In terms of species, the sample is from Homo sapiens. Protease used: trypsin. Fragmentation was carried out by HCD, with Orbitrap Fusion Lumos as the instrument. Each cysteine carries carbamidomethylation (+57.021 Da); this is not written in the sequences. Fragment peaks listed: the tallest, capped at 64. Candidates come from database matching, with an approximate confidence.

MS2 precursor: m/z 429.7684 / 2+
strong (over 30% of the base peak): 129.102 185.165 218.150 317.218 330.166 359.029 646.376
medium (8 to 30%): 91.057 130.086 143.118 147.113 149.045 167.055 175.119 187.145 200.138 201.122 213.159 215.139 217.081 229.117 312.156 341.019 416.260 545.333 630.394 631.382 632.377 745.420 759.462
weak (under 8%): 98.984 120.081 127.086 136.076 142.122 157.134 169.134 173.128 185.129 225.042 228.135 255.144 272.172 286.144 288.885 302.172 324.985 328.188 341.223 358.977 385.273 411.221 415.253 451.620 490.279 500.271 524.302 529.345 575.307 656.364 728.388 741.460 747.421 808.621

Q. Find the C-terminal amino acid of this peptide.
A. Residue: lysine (K).

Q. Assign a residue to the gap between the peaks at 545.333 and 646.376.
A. It works out to 101.043, which fits threonine (T) (residue mass 101.048).

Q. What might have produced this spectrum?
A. VLTDIVAK
Reliability: 99%
Other candidates: none

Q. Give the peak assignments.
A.
m/z 147.113: y_1+
m/z 218.150: y_2+
m/z 317.218: y_3+
m/z 545.333: y_5+
m/z 646.376: y_6+
m/z 759.462: y_7+
m/z 213.159: b_2+
m/z 129.102: y_1-H2O+
m/z 130.086: y_1-NH3+
m/z 200.138: y_2-H2O+
m/z 201.122: y_2-NH3+
m/z 411.221: b_4-H2O+
m/z 524.302: b_5-H2O+
m/z 185.165: a_2+
m/z 312.156: internal-LTD-H2O
m/z 328.188: internal-DIV
m/z 330.166: internal-LTD

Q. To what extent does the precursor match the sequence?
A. The calculated m/z equals 429.7684; accordingly, the error equals 0.0 ppm.

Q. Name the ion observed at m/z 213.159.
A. The ion observed at m/z 213.159 is b_2+. It represents the first 2 residues (VL), charge 1+.

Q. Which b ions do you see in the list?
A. b2.

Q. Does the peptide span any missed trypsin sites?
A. Zero missed sites.